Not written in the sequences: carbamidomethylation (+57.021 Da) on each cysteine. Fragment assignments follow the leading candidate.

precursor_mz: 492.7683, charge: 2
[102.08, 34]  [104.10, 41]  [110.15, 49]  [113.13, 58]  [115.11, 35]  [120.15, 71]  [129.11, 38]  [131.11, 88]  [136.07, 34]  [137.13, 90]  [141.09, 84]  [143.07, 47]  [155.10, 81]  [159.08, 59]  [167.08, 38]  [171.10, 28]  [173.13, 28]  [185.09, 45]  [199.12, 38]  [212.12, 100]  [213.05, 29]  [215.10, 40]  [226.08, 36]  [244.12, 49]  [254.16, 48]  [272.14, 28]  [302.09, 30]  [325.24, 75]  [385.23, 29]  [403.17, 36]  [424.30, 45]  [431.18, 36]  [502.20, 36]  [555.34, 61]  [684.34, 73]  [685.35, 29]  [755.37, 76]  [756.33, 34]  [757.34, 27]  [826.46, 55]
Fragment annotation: 104.10 = immonium M; 131.11 = a2; 137.13 = y1-18; 141.09 = b2-18; 155.10 = y1; 159.08 = b2; 212.12 = b3-18; 254.16 = y2; 325.24 = y3; 424.30 = y4; 555.34 = y5; 684.34 = y6; 685.35 = y6 iso1; 755.37 = y7; 756.33 = y7 iso1; 826.46 = y8
Top hit: GTAAEMVAVK[Label:13C(6)15N(2)]
Reliability: very strong
Modified residues: a heavy SILAC label on K10; Molecular formula: C35[13C]6H73N9[15N]2O14S; Backbone bonds with an ion: 8 of 9; Measured neutral mass: 983.522 Da; Order not shown by the fragments: G1-T2

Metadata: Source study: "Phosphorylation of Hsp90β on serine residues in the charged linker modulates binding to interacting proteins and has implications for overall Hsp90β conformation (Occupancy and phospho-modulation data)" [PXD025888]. The sample analysed here came from Homo sapiens. Spectra were acquired on Orbitrap Fusion. Fragment tolerance: 0.5 m/z.